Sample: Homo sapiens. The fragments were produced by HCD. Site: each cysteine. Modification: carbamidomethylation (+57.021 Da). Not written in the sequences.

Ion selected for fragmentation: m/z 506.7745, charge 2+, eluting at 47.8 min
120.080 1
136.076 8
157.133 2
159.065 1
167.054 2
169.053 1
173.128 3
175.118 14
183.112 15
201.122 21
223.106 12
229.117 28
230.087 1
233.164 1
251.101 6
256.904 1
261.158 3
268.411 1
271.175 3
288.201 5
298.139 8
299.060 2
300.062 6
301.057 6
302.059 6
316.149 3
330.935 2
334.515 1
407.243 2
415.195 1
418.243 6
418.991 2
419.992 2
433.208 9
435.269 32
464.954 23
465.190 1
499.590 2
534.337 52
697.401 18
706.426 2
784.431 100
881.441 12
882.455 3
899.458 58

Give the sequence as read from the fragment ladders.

For precursor m/z 506.7745 and charge 2+: neutral mass 1011.534 Da.

y ladder (C-terminus first), start = water + proton (19.018):
y1 175.118: +156.100 = R
y2 288.201: +113.083 = L/I
y3 435.269: +147.068 = F
y4 534.337: +99.068 = V
y5 697.401: +163.064 = Y
y6 784.431: +87.030 = S
y7 899.458: +115.027 = D
Step from the last y ion to MH+: 113.08 = L/I

Starting from a proton (1.007), the b series reads from the N-terminus:
b2 229.117: +228.110 = a gap consistent with D + L/I, or E + V, or M + P
b3 316.149: +87.032 = S

LDSYVFLR, calculated mass 1011.539 Da, is the peptide that was matched. These steps cannot tell L from I.

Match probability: 99%
Ions assigned:
mz,ion
175.118,y1
288.201,y2
435.269,y3
534.337,y4
697.401,y5
784.431,y6
899.458,y7
229.117,b2
316.149,b3
271.175,y2-NH3
418.243,y3-NH3
881.441,y7-H2O
298.139,b3-H2O
201.122,a2
223.106,internal SY-CO
233.164,internal FL-CO
251.101,internal SY
261.158,internal FL
120.080,imm. F
136.076,imm. Y